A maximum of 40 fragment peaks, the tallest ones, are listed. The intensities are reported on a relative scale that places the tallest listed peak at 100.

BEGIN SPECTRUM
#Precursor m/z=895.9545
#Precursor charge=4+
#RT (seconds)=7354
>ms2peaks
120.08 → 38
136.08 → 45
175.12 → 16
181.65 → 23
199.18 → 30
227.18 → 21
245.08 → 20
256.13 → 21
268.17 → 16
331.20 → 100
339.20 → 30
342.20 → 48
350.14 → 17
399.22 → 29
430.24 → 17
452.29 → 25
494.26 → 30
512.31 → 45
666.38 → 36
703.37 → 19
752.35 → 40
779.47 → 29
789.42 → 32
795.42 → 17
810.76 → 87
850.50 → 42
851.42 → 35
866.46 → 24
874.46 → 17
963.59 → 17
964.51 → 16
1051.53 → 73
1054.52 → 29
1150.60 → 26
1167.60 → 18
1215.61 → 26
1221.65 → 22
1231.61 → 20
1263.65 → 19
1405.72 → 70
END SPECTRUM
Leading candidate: LLDVAPGIAIVDEAYGEFSSQPSAVSLVEEYPSK
Confidence in the match: very likely, 90%
Runners-up: none
Molecular formula: C162H250N36O55 | Precursor mass error: +0.5 ppm | Cleavages seen: 15 of 33 | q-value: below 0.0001 | Source protein: Histidinol-phosphate aminotransferase (hisC, P9WML7)
Peak labels: y3 331.20 | y9 1051.53 | y13 1405.72 | b3 342.20 | b5 512.31 | immonium Y 136.08 | b9 850.50 | y6 752.35 | immonium F 120.08 | b7 666.38 | y7 851.42 | int(APGI) 339.20 | a2 199.18 | y4 494.26 | int(LDVA) 399.22 | b8 779.47 | y10 1150.60 | int(PGIAI) 452.29 | y11 1221.65 | int(PSA) 256.13 | b2 227.18 | int(DE) 245.08 | y13++ 703.37 | int(YGE) 350.14 | b10 963.59 | int(VAP) 268.17

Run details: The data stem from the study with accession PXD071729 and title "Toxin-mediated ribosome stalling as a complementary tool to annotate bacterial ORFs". Derived from Mycobacterium tuberculosis H37Rv. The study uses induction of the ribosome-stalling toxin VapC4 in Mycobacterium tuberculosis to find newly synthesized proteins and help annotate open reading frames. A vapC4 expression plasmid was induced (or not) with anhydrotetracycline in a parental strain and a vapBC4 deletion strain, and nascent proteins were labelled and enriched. Cleaved with trypsin. These spectra were measured on Orbitrap Eclipse.